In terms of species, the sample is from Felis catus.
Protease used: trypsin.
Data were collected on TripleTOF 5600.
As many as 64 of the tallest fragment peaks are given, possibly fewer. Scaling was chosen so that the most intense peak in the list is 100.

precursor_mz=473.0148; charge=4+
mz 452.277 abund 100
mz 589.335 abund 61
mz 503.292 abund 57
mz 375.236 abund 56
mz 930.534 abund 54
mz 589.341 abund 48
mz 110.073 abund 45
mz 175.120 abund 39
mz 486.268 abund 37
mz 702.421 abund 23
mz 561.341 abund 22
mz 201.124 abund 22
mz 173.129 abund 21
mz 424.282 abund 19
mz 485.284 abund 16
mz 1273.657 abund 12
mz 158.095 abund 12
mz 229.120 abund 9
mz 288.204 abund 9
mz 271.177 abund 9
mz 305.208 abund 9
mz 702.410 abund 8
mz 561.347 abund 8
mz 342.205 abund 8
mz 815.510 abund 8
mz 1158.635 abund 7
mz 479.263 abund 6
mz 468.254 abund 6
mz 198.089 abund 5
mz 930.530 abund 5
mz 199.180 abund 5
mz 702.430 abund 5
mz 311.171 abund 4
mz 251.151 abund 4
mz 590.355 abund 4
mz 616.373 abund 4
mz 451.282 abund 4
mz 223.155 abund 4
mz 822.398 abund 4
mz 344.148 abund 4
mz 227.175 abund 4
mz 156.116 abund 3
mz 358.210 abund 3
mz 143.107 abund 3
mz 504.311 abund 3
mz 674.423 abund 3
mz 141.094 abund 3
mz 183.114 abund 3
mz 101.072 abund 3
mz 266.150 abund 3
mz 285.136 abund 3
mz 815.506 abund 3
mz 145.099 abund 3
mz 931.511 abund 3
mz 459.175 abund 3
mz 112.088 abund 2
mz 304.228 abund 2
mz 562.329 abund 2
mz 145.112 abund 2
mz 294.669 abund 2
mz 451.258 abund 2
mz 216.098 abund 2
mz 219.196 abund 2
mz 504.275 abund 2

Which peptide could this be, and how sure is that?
{"[iTRAQ8plex]-FHLLDIDDLQSIR": "near certain"}

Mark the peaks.
101.072: immonium Q, 110.073: immonium H, 112.088: immonium R-NH3, 158.095: y1-NH3, 173.129: int SI-CO, 175.120: y1, 183.114: int SI-H2O, 199.180: int LL-CO, 201.124: int SI, 216.098: int QS, 223.155: int HL-CO, 227.175: int LL, 229.120: int LD, 251.151: int HL, 271.177: y2-NH3, 288.204: y2, 358.210: y3-NH3, 375.236: y3, 424.282: a1, 452.277: b1, 479.263: int HLLD, 485.284: y4-H2O, 486.268: y4-NH3, 503.292: y4, 561.347: a2, 589.341: b2, 616.373: y5, 674.423: a3, 702.421: b3, 815.510: b4, 930.534: b5, 1158.635: b7, 1273.657: b8

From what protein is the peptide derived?
Carbonyl reductase (NADPH) (A0ABI8AGH8), residues 59 to 71; the same sequence is also encoded elsewhere (other genes: 3).

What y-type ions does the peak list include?
y1, y2, y3, y4 and y5.